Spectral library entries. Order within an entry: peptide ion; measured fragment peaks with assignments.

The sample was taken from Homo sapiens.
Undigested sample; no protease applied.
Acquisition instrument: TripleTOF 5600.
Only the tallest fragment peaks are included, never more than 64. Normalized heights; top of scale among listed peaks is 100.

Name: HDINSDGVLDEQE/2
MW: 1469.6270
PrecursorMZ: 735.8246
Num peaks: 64
110.069 3 immonium H
203.103 2
217.086 6 internal DE-CO
229.120 6 internal DI
241.080 10
245.065 2
245.080 7 internal DE
253.095 15 b(2)
258.097 2
258.126 4
259.099 8 y(2)-NH3
276.119 13 y(2)
348.166 8 b(3)-H2O
352.118 5
358.149 1
358.167 2 internal LDE
366.178 9 b(3)
373.145 7
388.133 3 y(3)-NH3
479.188 11
480.222 9 b(4)
485.152 5
486.228 6 internal LDEQ
489.131 2
489.174 1
502.181 2 y(4)-H2O
503.166 5 y(4)-NH3
515.210 14
517.171 9
520.191 7 y(4)
549.241 2 b(5)-H2O
567.261 10 b(5)
609.191 2
616.248 3 y(5)-NH3
633.276 12 y(5)
664.280 4 b(6)-H2O
682.281 24 b(6)
721.295 3 b(7)-H2O
724.281 2
725.311 2
739.303 48 b(7)
773.300 2
792.359 4
809.329 3
810.380 24 a(8)
820.368 10 b(8)-H2O
821.384 2 b(8)-H2O iso1
838.373 100 b(8)
904.370 1
905.444 1
923.446 2
933.433 6 b(9)-H2O
951.462 56 b(9)
1048.478 7 b(10)-H2O
1065.419 2
1066.491 47 b(10)
1167.511 3
1177.547 2
1195.537 39 b(11)
1273.549 2
1305.564 1 b(12)-H2O
1323.600 3 b(12)
1470.625 4 parent
1619.845 2
Estimated probability: 99%

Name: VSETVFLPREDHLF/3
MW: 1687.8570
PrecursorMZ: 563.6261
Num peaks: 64
110.070 34 immonium H
120.084 46
159.113 44 a(2)
166.083 17 y(1)
173.128 31
187.107 43 b(2)
189.089 17
201.124 19
217.082 64
233.163 15
279.167 19 y(2)
298.135 24 b(3)-H2O
300.116 55 internal SET-H2O
312.152 27
318.131 43 internal SET
399.179 33 b(4)-H2O
399.197 15
416.226 20 y(3)
417.203 20 b(4)
498.241 43 b(5)-H2O
557.632 15 parent-H2O^3
635.294 15 internal PREDH
687.368 53 y(11)^2
752.359 15
758.372 43
758.406 22 b(7)-H2O
795.384 33 y(13)^2
857.455 15
867.446 18
895.411 18
895.438 45 y(7)-H2O
913.429 58
913.451 74 y(7)
913.464 44
913.481 52
958.480 22
1026.518 20
1026.538 42 y(8)
1026.556 33
1026.569 30
1087.548 14
1173.555 18
1173.565 32
1173.593 44
1173.604 84 y(9)
1173.622 68
1173.636 78
1173.651 17
1224.544 18
1272.641 18
1272.663 46 y(10)
1272.707 20
1311.605 23
1373.666 27
1373.769 38 y(11)
1424.689 15
1484.725 15 y(12)-H2O
1502.720 42
1502.753 100 y(12)
1571.750 17 y(13)-H2O
1589.784 68
1589.805 57 y(13)
1589.830 100
1688.868 99 parent
Estimated probability: 99%